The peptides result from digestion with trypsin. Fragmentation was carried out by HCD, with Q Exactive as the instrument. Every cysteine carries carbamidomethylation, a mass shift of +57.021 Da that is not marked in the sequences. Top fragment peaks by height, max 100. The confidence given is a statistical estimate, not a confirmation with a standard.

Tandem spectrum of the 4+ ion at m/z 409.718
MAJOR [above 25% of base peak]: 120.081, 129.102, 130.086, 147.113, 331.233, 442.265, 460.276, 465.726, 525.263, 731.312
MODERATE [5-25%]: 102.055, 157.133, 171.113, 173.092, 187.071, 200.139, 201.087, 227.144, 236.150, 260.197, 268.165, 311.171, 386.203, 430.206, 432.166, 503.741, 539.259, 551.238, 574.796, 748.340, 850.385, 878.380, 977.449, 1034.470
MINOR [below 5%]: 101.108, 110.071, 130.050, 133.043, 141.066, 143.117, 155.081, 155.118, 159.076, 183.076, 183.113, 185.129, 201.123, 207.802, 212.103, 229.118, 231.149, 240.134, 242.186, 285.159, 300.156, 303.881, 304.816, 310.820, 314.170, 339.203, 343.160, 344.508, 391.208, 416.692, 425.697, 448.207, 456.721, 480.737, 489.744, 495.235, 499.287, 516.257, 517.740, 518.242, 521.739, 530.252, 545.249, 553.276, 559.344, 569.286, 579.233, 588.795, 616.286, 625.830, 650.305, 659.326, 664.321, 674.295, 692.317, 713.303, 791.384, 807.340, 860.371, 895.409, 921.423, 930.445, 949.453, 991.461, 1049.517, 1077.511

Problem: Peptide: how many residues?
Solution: Residues: 14.

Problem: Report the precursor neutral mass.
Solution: Computed: 1634.843 Da. Method: (m/z − 1.00728) × 4.

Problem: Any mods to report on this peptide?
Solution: None.

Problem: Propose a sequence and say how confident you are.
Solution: {"AKGELCRDFVEALK": 0.99}

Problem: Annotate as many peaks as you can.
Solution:
147.113 y(1)
260.197 y(2)
331.233 y(3)
460.276 y(4)
559.344 y(5)
569.286 y(9)^2
625.830 y(10)^2
200.139 b(2)
386.203 b(4)
499.287 b(5)
930.445 b(8)
465.726 b(8)^2
310.820 b(8)^3
1077.511 b(9)
539.259 b(9)^2
588.795 b(10)^2
129.102 y(1)-H2O
130.086 y(1)-NH3
242.186 y(2)-H2O
442.265 y(4)-H2O
183.113 b(2)-NH3
240.134 b(3)-NH3
120.081 b(3)-H2O^2
456.721 b(8)-H2O^2
530.252 b(9)-H2O^2
1049.517 a(9)
157.133 int. AL-CO
159.076 int. GE-CO
173.092 int. EA-CO
183.076 int. EA-H2O
185.129 int. AL
187.071 int. GE
201.087 int. EA
201.123 int. VE-CO
229.118 int. VE
300.156 int. GEL
314.170 int. EAL
432.166 int. CRD
545.249 int. LCRD
579.233 int. CRDF
101.108 imm K
102.055 imm E
133.043 imm C(cam)

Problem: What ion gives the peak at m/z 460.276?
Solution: That peak, m/z 460.276, is y(4): the last 4 residues (EALK), charge 1+.